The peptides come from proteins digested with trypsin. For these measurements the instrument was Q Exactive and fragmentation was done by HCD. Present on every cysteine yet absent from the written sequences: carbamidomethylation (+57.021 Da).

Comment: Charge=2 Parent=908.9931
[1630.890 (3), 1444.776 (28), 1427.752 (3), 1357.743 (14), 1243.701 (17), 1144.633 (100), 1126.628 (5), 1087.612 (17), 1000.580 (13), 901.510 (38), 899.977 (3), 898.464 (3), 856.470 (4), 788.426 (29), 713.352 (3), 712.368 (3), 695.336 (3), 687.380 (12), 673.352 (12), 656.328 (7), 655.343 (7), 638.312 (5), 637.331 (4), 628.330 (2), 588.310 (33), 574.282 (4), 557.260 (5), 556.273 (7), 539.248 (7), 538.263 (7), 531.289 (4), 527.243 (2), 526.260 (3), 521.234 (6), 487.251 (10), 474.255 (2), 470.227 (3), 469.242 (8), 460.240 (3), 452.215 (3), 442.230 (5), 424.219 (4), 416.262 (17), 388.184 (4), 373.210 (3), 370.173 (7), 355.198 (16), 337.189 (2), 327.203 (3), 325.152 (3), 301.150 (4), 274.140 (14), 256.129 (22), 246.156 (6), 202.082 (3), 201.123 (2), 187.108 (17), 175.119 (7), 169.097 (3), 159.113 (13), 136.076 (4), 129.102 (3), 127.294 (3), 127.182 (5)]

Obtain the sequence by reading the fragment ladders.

Precursor: m/z 908.9931; charge: 2+; neutral mass: 1815.972 Da.

y ions read from the C-terminal end; the starting point is water plus a proton (19.018):
y1 175.119: +156.101 = R
y2 246.156: +71.037 = A
y4 416.262: +170.106 = a gap that may be A + V, or G + L/I (this step gives no order)
y5 531.289: +115.027 = D
y6 588.310: +57.021 = G
y7 687.380: +99.070 = V
y8 788.426: +101.046 = T
y9 901.510: +113.084 = L/I
y10 1000.580: +99.070 = V
y11 1087.612: +87.032 = S
y12 1144.633: +57.021 = G
y13 1243.701: +99.068 = V
y14 1357.743: +114.042 = N
y15 1444.776: +87.033 = S
y17 1630.890: +186.114 = a gap that may be S + V (this step gives no order)
From the final y ion to the full peptide (MH+): 186.09 = a gap that may be W, or S + V (this step gives no order)

The b ions, taken from the N-terminus, build up from a proton (1.007):
b2 187.108: +186.101 = a gap that may be S + V (this step gives no order)
b3 274.140: +87.032 = S
b4 373.210: +99.070 = V
b5 460.240: +87.030 = S
b6 574.282: +114.042 = N
b7 673.352: +99.070 = V

Result: [gap 186.101]SVSNVGSVLTVGD[gap 170.106]AR, incomplete where a mass is shown. Read L as L or I.

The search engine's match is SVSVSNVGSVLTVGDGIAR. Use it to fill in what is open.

186.101: SV, 186.100 by calculation
170.106: GI, 170.106 by calculation
Whole peptide: calculated 1815.969 Da, measured 1815.972.

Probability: 0.99
Peak identities: y12 = 1144.633, y9 = 901.510, y6 = 588.310, y8 = 788.426, y15 = 1444.776, b3-H2O = 256.129, y4 = 416.262, y13 = 1243.701, b2 = 187.108, y11 = 1087.612, b4-H2O = 355.198, y14 = 1357.743, b3 = 274.140, y10 = 1000.580, a2 = 159.113, b7 = 673.352, y7 = 687.380, y1 = 175.119, b7-NH3 = 656.328, b7-H2O = 655.343, b6-H2O = 556.273, y2 = 246.156, y12-H2O = 1126.628, b5-H2O = 442.230, b6-NH3 = 557.260, y5 = 531.289, internal SVSN = 388.184, internal VSN = 301.150, b6 = 574.282, y18-H2O 2+ = 856.470, y15-NH3 = 1427.752, internal SN = 202.082, y17 = 1630.890, b2-H2O = 169.097, b4 = 373.210, b10-H2O = 898.464, b8-H2O = 712.368, b8-NH3 = 713.352, b5 = 460.240, internal TV = 201.123